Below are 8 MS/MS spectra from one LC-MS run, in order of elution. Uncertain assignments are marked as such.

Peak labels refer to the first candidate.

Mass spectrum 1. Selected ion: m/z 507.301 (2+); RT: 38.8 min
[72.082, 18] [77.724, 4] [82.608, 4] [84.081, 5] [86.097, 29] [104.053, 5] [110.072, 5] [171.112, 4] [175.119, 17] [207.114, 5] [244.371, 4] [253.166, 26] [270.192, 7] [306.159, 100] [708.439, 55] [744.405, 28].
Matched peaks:
86.097,imm(L/I)
104.053,imm(M)
175.119,y1
253.166,b2-NH3
270.192,b2
306.159,y2
708.439,b6
744.405,y6
Possible sequences:
- LRPLIDMR (prob. 0.90)
Matched intensity: 85%

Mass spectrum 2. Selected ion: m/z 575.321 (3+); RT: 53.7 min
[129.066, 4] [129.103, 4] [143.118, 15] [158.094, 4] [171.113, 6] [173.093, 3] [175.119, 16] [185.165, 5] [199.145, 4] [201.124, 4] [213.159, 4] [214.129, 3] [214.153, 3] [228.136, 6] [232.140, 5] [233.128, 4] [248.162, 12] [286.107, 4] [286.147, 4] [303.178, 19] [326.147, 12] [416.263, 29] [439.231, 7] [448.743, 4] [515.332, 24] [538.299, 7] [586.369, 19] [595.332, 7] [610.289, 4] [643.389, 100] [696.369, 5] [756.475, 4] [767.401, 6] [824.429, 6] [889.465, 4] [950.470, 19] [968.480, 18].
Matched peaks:
129.066,internal GA
143.118,internal GI-CO
158.094,y1-NH3
171.113,internal GI
175.119,y1
185.165,internal LV-CO
201.124,internal VT
213.159,internal LV
214.129,y2-H2O
228.136,internal GIG
232.140,y2
303.178,y3
326.147,b3
416.263,y4
439.231,b4
515.332,y5
538.299,b5
586.369,y6
643.389,y7
696.369,b7
756.475,y8
767.401,b8
824.429,b9
950.470,b11-H2O
968.480,b11
Possible sequences:
- STHLVTGAGSGIGAVLAGR (prob. 0.99)
Matched intensity: 86%

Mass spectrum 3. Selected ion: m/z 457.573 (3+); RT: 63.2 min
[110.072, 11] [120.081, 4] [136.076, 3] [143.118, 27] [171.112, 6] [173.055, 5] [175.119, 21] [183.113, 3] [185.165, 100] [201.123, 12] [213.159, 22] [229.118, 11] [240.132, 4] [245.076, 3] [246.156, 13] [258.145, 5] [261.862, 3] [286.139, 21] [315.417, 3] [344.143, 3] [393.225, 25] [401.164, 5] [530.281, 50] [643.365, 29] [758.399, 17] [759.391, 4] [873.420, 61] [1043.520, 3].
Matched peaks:
110.072,imm(H)
120.081,imm(F)
143.118,internal GI-CO
171.112,internal GI
173.055,internal DG
175.119,y1
185.165,a2
201.123,internal LD-CO
213.159,b2
229.118,internal LD
246.156,y2
286.139,internal LDG
344.143,internal IDD
393.225,y3
401.164,internal DGID
530.281,y4
643.365,y5
758.399,y6
873.420,y7
1043.520,y9
Possible sequences:
- VLDGIDDIHFAR (prob. 0.99)
Matched intensity: 94%

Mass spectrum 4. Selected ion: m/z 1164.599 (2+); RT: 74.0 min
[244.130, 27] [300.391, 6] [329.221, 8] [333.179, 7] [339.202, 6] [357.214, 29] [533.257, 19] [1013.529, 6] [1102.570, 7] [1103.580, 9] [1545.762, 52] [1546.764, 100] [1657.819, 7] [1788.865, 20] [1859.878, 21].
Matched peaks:
244.130,b3
329.221,a4
333.179,y3
339.202,b4-H2O
357.214,b4
533.257,y5
1013.529,y10-H2O
1102.570,y11
1103.580,y11 M+1
1545.762,y15
Possible sequences:
- SVGIIANQPSQMAGTLNIEAGEK (prob. 0.90)
Matched intensity: 53%

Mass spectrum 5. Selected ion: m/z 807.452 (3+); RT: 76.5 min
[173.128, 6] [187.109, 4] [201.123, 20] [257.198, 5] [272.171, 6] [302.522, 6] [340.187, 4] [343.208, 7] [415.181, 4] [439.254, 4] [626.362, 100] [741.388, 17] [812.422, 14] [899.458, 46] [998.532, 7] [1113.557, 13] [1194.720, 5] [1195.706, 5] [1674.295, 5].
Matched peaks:
173.128,internal LS-CO
187.109,internal VS
201.123,internal LS
257.198,b2
272.171,y2
340.187,internal PLE
343.208,y3
415.181,internal ADLD
439.254,internal PLEV
626.362,y6
741.388,y7
812.422,y8
899.458,y9
998.532,y10
1113.557,y11
1194.720,b11
Possible sequences:
- KKPLEVLSLADLDVSADPSVAPR (prob. 0.90)
Matched intensity: 94%

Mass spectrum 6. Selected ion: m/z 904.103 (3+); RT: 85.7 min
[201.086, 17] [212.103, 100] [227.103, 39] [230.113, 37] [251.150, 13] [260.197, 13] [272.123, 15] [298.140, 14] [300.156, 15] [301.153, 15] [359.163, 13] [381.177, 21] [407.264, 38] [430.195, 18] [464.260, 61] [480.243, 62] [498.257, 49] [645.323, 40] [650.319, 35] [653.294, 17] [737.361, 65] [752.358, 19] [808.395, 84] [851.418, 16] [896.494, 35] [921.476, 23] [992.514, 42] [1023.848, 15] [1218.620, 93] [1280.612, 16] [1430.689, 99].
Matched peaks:
201.086,internal AE
212.103,b3-H2O
227.103,internal PE
230.113,b3
272.123,internal AAE
298.140,internal PEA
300.156,internal AEV
301.153,b4
381.177,internal APDP
430.195,b5
464.260,y4
650.319,y6
737.361,y7
808.395,y8
851.418,y25+++
921.476,y9
992.514,y10
1218.620,y12
1280.612,b13
1430.689,y14
Possible sequences:
- ASAAEVVDLSEHAPDPEALASADFAAR (prob. 0.90)
Matched intensity: 72%

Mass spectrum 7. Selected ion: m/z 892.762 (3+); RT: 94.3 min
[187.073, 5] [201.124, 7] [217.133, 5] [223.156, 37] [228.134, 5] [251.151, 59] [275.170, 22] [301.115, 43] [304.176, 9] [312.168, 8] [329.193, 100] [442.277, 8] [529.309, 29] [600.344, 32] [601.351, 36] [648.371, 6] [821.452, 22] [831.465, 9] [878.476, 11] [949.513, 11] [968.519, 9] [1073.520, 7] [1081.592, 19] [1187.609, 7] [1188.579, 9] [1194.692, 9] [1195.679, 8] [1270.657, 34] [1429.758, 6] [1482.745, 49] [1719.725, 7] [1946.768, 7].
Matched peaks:
201.124,y2-NH3
275.170,y3
301.115,b3
831.465,y8
1187.609,y11
1188.579,y22++
1429.758,y13
Possible sequences:
- NGEVDMVETGSQELIDQVKDVDGAK (prob. 0.60)
- anything else (prob. 0.40)

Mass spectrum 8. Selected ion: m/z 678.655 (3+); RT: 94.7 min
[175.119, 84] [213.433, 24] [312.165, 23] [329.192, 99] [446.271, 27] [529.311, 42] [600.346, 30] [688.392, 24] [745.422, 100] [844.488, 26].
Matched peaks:
175.119,y1
446.271,y4
688.392,y6
745.422,y7
844.488,y8
Possible sequences:
- AC[Carbamidomethyl]EWQAAANGMVGLESALR (prob. 0.90)
Matched intensity: 54%

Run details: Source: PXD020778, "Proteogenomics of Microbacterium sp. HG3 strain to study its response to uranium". Organism(s): Microbacterium sp. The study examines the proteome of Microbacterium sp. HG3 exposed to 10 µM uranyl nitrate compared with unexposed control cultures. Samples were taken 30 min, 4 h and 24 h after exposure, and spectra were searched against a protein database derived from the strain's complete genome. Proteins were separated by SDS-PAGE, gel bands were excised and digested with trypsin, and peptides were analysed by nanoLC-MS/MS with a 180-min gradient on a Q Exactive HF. Sample conditions: strain: HG3. Digestion: trypsin. Spectra from Q Exactive HF.